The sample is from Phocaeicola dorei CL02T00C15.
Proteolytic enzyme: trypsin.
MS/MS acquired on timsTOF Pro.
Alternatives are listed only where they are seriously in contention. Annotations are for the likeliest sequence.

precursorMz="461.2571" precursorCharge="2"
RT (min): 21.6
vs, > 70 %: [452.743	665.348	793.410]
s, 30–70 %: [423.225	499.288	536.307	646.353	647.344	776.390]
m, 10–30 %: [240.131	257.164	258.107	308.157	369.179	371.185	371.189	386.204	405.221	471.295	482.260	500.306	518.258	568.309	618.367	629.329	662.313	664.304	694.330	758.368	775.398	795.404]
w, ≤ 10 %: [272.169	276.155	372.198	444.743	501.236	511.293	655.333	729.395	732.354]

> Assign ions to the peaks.
b2-NH3 = 240.131 | b2 = 257.164 | int QE = 258.107 | y2 = 276.155 | b3-NH3 = 369.179 | int QEI = 371.189 | b3 = 386.204 | y3 = 423.225 | prec-NH3++ = 452.743 | a4 = 471.295 | b4-NH3 = 482.260 | b4 = 499.288 | int QEIF = 518.258 | y4 = 536.307 | b5-NH3 = 629.329 | b5 = 646.353 | y5-H2O = 647.344 | y5 = 665.348 | b6-NH3 = 758.368 | b6 = 775.398 | y6-NH3 = 776.390 | y6 = 793.410

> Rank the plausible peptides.
KQEIFEK
Probability correct: 99%

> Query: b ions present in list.
b2, b3, b4, b5 and b6.

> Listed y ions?
y2, y3, y4, y5 and y6.

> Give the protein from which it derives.
Small ribosomal subunit protein uS15 (rpsO, A0A076IW12), residues 8 to 14.